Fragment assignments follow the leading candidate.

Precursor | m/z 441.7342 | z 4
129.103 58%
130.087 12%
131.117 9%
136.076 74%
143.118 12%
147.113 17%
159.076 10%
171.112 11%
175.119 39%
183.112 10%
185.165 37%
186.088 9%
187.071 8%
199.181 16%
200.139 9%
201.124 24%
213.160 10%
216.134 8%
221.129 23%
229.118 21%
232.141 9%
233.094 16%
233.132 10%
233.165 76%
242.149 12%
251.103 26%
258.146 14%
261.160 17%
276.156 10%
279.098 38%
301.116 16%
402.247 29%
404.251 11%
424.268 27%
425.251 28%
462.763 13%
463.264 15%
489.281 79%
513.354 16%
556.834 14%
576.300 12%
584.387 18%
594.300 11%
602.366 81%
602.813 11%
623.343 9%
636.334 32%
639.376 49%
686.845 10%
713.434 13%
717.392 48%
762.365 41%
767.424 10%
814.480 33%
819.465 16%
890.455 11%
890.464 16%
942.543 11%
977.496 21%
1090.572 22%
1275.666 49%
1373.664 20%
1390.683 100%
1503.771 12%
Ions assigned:
m/z 147.113: y1 +K
m/z 276.156: y2 +E
m/z 404.251: y3 +K
m/z 576.300: y5 +GD
m/z 762.365: y7 +GE
m/z 890.455: y8 +K
m/z 977.496: y9 +S
m/z 1090.572: y10 +L
m/z 602.813: y11(2+) +N
m/z 1275.666: y12 +A
m/z 1390.683: y13 +D
m/z 1503.771: y14 +L
m/z 261.160: b2 +FL
m/z 129.103: y1-H2O
m/z 130.087: y1-NH3
m/z 258.146: y2-H2O
m/z 594.300: y11-NH3(2+)
m/z 1373.664: y13-NH3
m/z 686.845: y13-H2O(2+)
m/z 233.165: a2
m/z 301.116: int DAN
Candidate sequences:
1. FLLDANLSKGEGDKEK	99%
Monoisotopic mass: 1762.9101 Da
Precursor error: -1.4 ppm
Bonds covered: 12 of 15

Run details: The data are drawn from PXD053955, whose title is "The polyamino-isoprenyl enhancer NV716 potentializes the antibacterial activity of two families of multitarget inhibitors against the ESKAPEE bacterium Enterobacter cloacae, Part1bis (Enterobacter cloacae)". The sample derives from Enterobacter cloacae. The sample: strain: ATCC 23355; material: cell lysate; extract: streptavidin enrichment of click-labelled proteins. enzyme=trypsin. Instrument: Q Exactive Plus. Multiply charged fragments may be listed at their singly charged m/z, since the data were charge-deconvoluted.